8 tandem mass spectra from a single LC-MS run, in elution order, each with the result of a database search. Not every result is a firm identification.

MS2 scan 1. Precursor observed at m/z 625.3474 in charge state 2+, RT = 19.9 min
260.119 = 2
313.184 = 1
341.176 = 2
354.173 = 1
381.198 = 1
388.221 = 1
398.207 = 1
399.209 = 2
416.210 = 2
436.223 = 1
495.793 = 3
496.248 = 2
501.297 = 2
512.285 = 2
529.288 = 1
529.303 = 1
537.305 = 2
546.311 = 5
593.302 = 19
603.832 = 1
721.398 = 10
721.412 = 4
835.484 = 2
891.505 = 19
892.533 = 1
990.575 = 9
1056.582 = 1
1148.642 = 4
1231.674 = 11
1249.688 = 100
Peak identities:
b3+	260.119
b4-H2O+	341.176
a5+	388.221
b5-H2O+	398.207
b5+	416.210
y9++	495.793
y4+	496.248
b11-H2O++	529.288
b6+	529.303
y10-H2O++	537.305
y10++	546.311
y5+	593.302
y6+	721.398
y8+	891.505
y9+	990.575
y11+	1148.642
p+	1249.688
Best candidate: TGTVGIKPTYGR - confident, 99%
Share of listed intensity explained: 86%
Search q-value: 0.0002
Organism: Caulobacter vibrioides
Peptide ends: one end was not made by the enzyme

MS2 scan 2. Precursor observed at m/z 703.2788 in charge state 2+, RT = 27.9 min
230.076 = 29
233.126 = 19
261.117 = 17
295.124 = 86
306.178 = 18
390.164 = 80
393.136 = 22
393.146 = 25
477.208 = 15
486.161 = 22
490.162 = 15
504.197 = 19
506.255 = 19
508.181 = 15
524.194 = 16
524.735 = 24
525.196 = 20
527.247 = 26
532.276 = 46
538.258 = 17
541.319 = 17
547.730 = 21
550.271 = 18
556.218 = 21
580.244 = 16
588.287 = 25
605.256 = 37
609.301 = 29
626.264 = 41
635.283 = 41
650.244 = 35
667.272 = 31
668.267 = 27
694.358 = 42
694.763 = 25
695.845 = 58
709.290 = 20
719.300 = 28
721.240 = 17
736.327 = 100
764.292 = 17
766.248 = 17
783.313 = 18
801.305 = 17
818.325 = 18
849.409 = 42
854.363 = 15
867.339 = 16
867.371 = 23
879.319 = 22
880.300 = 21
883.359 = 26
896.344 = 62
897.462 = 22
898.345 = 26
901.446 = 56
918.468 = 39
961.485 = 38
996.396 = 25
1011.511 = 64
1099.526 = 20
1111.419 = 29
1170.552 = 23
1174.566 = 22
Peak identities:
y2+	295.124
y4+	524.194
b5+	605.256
p-NH3++	694.763
b6+	719.300
y6+	801.305
b8+	996.396
b9+	1111.419
Best candidate: SQPYENYNDFE - leaning, 70% / anything else - doubtful, 30%

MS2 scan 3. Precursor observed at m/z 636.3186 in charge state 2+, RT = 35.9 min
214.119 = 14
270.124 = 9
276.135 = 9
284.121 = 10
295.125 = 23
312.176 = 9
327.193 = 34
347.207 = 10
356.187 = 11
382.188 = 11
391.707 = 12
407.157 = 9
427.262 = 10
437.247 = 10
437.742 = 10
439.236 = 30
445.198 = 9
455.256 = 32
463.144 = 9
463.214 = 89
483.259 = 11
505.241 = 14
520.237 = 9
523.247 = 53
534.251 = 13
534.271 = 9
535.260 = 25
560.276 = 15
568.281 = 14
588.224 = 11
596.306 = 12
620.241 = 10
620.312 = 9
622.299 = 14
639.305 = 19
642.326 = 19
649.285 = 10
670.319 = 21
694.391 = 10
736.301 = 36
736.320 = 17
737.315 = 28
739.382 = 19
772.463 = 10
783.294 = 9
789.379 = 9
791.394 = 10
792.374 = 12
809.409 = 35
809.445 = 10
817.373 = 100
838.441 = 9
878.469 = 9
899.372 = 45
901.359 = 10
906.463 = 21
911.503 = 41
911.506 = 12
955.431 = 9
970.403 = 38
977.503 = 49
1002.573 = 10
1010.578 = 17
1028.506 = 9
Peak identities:
b2+	214.119
internal-PAD	284.121
y2+	295.125
a4+	427.262
b4-H2O+	437.247
y4-H2O+	445.198
b4+	455.256
y4+	463.214
internal-PADAPA	523.247
y5+	534.251
y6+	649.285
b8-H2O+	791.394
b8-NH3+	792.374
b8+	809.409
y8+	817.373
a9+	878.469
b9+	906.463
b10+	977.503
Best candidate: VNLQPADAPAFE - confident, 99%
Share of listed intensity explained: 41%
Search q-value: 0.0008
Organism: Caulobacter vibrioides
Peptide ends: one end was not made by the enzyme

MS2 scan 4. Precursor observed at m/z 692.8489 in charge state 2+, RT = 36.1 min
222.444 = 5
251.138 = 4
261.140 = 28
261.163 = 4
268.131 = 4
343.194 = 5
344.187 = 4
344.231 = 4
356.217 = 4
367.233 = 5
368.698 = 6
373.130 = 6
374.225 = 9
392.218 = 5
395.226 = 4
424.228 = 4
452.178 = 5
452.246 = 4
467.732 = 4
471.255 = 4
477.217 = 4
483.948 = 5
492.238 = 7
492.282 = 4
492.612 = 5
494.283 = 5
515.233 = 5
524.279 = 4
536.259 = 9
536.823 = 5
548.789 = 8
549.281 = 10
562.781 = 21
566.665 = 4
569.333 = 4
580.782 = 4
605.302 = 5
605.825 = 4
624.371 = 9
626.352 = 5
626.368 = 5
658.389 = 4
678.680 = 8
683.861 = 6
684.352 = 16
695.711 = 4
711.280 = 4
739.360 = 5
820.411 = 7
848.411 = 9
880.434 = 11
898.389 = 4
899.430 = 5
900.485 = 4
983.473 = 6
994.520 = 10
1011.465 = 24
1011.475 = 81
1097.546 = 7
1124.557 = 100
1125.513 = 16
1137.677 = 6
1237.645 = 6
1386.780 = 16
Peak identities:
y2+	261.140
y3-H2O+	356.217
y3+	374.225
b5+	536.259
b11++	562.781
a9+	820.411
b9+	848.411
a10+	983.473
b10+	1011.475
b11+	1124.557
b12+	1237.645
Best candidate: MIGPHPTGGYILE - tentative, 60% / anything else - tentative, 40%

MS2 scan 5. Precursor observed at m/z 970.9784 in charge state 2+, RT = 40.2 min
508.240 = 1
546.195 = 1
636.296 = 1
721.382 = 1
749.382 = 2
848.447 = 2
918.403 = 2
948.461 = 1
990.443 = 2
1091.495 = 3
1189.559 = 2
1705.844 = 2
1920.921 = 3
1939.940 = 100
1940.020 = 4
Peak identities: nothing assigned
Best candidate: AAFEAAGGPVLAFC(+57.02)RSGTR picked at isotope +3 - doubtful, 35% / anything else - leaning, 65%

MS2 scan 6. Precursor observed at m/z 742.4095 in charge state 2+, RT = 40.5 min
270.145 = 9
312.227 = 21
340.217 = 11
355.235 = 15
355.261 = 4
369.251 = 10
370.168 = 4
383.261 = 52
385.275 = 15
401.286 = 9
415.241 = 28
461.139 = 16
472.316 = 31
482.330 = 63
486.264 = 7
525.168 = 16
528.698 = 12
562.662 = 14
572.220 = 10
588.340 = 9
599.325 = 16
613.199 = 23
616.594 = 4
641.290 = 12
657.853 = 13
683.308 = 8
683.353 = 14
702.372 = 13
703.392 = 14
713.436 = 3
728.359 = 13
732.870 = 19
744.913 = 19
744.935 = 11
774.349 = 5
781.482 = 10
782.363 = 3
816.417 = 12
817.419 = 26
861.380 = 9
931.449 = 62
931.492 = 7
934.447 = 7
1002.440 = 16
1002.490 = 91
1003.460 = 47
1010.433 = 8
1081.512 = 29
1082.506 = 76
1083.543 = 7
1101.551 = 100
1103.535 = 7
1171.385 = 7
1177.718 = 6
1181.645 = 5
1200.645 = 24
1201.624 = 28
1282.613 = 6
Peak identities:
internal-VLV	312.227
b4+	383.261
y3+	401.286
y4+	472.316
b5+	482.330
y6+	702.372
y7+	816.417
y8+	931.449
y9+	1002.490
b11+	1083.543
y10+	1101.551
y11+	1200.645
Best candidate: AVLVVADNDN(+0.98)ALLR - fairly confident, 95%
Share of listed intensity explained: 43%
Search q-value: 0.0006
Organism: Caulobacter vibrioides

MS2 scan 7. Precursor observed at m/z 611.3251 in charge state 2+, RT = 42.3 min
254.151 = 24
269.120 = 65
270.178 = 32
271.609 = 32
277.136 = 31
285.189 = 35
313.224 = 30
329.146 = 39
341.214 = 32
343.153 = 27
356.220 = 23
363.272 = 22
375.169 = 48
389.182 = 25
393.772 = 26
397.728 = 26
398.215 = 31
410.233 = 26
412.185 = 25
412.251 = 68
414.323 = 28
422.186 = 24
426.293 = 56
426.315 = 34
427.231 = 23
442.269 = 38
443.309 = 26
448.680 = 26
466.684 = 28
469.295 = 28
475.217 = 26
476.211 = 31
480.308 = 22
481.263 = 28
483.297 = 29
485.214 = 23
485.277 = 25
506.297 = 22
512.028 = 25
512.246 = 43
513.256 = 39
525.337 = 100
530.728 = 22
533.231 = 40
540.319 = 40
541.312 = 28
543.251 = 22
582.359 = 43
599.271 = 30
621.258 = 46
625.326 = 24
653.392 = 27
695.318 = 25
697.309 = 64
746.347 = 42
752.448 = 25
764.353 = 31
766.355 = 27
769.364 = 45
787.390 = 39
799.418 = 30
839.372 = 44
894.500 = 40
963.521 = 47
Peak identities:
b3+	270.178
b6+	525.337
b7+	582.359
b8+	653.392
y8+	697.309
b11-H2O+	894.500
Best candidate: GLVIAAGASATSFG - leaning, 65% / anything else - doubtful, 35%

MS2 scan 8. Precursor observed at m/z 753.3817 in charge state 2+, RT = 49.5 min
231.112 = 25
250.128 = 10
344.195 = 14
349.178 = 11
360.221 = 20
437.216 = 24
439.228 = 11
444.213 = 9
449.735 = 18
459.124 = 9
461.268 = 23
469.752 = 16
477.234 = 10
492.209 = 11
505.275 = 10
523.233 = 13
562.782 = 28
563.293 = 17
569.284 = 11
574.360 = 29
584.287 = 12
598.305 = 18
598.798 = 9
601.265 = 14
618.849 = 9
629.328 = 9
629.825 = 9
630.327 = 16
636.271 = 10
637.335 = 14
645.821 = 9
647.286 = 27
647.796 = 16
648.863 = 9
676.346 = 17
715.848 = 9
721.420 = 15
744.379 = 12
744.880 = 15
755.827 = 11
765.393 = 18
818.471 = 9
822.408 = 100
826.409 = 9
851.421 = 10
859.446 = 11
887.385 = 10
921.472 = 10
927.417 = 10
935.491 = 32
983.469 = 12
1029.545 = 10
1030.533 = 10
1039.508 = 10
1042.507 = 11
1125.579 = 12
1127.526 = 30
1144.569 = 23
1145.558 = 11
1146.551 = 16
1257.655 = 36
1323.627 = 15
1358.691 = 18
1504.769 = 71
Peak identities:
b2-H2O+	231.112
b3-H2O+	344.195
y4+	360.221
y9-NH3++	449.735
y5+	461.268
b4+	477.234
y6+	574.360
y12++	629.328
y12++ iso1	629.825
y7+	721.420
p-H2O++	744.379
p-NH3++	744.880
y8+	818.471
y10+	1029.545
y11-NH3+	1127.526
y11+	1144.569
b10+	1146.551
y12+	1257.655
y13+	1358.691
Best candidate: FTLDNN(-17.03)PFLTAAAK - doubtful, 35% / FTLDN(-17.03)NPFLTAAAK - doubtful, 35% / anything else - doubtful, 30%
The site of the modification is ambiguous.

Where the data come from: Taxon: Caulobacter vibrioides NA1000. Peptides were produced with trypsin as the protease. The instrument used was timsTOF Pro.